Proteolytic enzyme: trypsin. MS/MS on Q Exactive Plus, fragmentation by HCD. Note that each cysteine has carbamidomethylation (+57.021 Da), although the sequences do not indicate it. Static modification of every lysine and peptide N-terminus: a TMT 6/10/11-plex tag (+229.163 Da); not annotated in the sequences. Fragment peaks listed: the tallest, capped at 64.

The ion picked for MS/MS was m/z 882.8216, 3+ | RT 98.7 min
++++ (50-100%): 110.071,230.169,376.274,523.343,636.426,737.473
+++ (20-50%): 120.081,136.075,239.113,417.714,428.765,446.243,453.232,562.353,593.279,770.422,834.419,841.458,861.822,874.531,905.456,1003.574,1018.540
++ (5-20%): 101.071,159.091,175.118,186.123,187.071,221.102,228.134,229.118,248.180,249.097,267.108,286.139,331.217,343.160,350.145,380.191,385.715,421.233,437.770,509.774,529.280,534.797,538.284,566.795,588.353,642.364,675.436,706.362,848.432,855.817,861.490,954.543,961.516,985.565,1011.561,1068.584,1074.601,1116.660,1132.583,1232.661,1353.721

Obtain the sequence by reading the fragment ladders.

The precursor m/z of 882.8216 at charge 3+ translates to a neutral mass of 2645.443 Da.

Stepping through the y ions from the C-terminus, beginning from water plus a proton (19.018):
y1 376.274: +357.256 = K(+229.16)
y2 523.343: +147.069 = F
y3 636.426: +113.083 = L/I
y4 737.473: +101.047 = T
y5 874.531: +137.058 = H
y6 1003.574: +129.043 = E
y7 1116.660: +113.086 = L/I
From the end of the y ladder to the whole peptide (MH+): 1529.79 = residues not identified by this step

Starting from a proton (1.007), the b series reads from the N-terminus:
b1 331.217: +330.210 = T with the terminal +229.16
b2 446.243: +115.026 = D
b3 593.279: +147.036 = M(+15.99)
b4 706.362: +113.083 = L/I
b5 834.419: +128.057 = Q
b6 905.456: +71.037 = A
b7 1018.540: +113.084 = L/I
b 1132.583: +114.043 = a gap consistent with N, or G + G

Across the two ladders, b 1132.583 to the complement of y 1116.660: 398.21 = residues not identified by this step

From these steps alone: TDM(ox)LQAL[114.043 Da][398.21 Da]LEHTLFK. L stands for leucine or isoleucine, which have the same mass.

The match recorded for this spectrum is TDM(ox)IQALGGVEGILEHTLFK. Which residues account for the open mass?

The gap of 114.043 is GG, calculated 114.043.
The gap of 398.21 is VEGI, calculated 398.217.
Calculated mass 2645.450 Da; observed 2645.443 Da.

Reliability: 99%
What each peak is:
| m/z | ion |
|---|---|
| 376.274 | y1 |
| 110.071 | Imm-H |
| 230.169 | tag ion |
| 523.343 | y2 |
| 737.473 | y4 |
| 636.426 | y3 |
| 874.531 | y5 |
| 446.243 | b2 |
| 905.456 | b6 |
| 428.765 | y5-18^2 |
| 841.458 | b6-64 |
| 861.822 | precursor-64^3+i |
| 770.422 | b5-64 |
| 1003.574 | y6 |
| 593.279 | b3 |
| 239.113 | internal HT |
| 120.081 | Imm-F |
| 1018.540 | b7 |
| 834.419 | b5 |
| 267.108 | internal EH |
| 437.770 | y5^2 |
| 1116.660 | y7 |
| 954.543 | b7-64 |
| 1132.583 | b9 |
| 706.362 | b4 |
| 1068.584 | b9-64 |
| 861.490 | precursor-64^3 |
| 221.102 | internal HT-18 |
| 642.364 | b4-64 |
| 529.280 | b3-64 |
| 331.217 | b1 |
| 343.160 | internal GGVE |
| 229.118 | internal VE |
| 286.139 | internal GVE |
| 1011.561 | b8-64 |
| 228.134 | internal LGG |
| 101.071 | Imm-Q |
| 187.071 | internal EG |
| 985.565 | y6-18 |
| 380.191 | internal LEH |
| 1353.721 | b12-64 |
| 249.097 | internal EH-18 |